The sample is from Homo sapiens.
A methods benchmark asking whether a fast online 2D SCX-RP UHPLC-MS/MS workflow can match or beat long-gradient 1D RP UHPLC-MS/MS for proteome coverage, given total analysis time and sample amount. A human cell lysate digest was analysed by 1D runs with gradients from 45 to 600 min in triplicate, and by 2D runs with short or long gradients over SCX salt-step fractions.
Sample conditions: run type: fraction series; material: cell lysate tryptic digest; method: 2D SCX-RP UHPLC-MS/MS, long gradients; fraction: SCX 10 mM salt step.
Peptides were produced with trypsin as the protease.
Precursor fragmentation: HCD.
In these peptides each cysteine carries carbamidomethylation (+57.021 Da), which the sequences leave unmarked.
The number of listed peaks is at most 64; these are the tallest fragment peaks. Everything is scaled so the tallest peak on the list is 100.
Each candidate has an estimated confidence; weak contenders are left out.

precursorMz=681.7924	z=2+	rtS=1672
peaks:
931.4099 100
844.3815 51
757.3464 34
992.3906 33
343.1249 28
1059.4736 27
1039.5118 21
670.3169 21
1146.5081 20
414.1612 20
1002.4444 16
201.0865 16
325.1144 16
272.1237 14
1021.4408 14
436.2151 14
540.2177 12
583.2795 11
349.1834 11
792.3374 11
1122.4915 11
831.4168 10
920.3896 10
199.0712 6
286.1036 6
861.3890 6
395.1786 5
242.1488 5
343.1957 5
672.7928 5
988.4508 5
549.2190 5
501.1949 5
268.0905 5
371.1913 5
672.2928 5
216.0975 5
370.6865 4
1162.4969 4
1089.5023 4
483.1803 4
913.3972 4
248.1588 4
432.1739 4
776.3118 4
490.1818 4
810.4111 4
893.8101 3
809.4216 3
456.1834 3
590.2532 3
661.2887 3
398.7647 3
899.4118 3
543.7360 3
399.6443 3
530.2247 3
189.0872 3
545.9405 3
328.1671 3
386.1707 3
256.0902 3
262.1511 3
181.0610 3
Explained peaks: a2 = 189.0872; b2-H2O = 199.0712; internal-SGA = 216.0975; y2 = 262.1511; b3-H2O = 286.1036; b4-H2O = 343.1249; y3 = 349.1834; b5-H2O = 414.1612; b5 = 432.1739; y4 = 436.2151; b6-H2O = 501.1949; y5 = 583.2795; y6 = 670.3169; parent-H2O++ = 672.7928; y7 = 757.3464; y8 = 844.3815; y9-H2O = 913.3972; y9 = 931.4099; y10 = 1002.4444; y11 = 1059.4736; y12 = 1146.5081
Putative peptide: Q[Deamidated]SSGASSSSFSSSR
Probability: 99%
Theoretical neutral mass: 1361.5695 Da | Matched intensity: 57% | From protein: ATP-dependent RNA helicase DDX3X (DDX3X, O00571) | Precursor neutral mass: 1361.570 Da | Order not fixed by the main ion series: Q1-S2, S13-R14